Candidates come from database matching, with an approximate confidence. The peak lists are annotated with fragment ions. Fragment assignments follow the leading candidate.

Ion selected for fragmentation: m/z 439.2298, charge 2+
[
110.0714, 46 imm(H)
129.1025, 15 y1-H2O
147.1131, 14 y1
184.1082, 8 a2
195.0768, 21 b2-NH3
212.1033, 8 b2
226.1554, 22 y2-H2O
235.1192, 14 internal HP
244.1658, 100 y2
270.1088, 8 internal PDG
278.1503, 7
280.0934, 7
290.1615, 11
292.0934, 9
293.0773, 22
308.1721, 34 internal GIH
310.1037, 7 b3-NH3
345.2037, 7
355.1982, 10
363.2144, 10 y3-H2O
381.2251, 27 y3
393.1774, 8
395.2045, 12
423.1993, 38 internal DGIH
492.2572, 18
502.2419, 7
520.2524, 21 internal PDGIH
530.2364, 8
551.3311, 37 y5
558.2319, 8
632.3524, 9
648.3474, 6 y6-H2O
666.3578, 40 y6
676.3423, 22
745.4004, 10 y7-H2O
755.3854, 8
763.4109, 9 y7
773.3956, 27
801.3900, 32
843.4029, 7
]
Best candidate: NPDGIHPK 99%
Theoretical neutral mass: 876.4454 Da
Mass error: -0.4 ppm
Share of listed intensity explained: 68%
Bonds covered: 6 of 7
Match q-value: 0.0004
Observed mass: 876.445 Da
Specificity: one end was not made by the enzyme
Order taken from the database: G4-I5

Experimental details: Sampled organism(s): Caenorhabditis elegans. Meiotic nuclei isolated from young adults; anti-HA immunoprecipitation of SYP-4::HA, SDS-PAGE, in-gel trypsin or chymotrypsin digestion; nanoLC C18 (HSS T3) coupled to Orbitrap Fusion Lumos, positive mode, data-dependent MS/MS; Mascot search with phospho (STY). Experimental condition: strain: syp-4::ha(ie29); gfp::cosa-1(meIs8); genotype: HA-tagged SYP-4, GFP-tagged COSA-1; material: meiotic nuclei from germline; time: young adult (48 hours after L1); medium: peptone-enriched nematode growth medium with E. coli OP50; treatment: bait: anti-HA antibody (SYP-4::HA); extract: anti-HA immunoprecipitation, in-gel digestion. Proteolysis: chymotrypsin.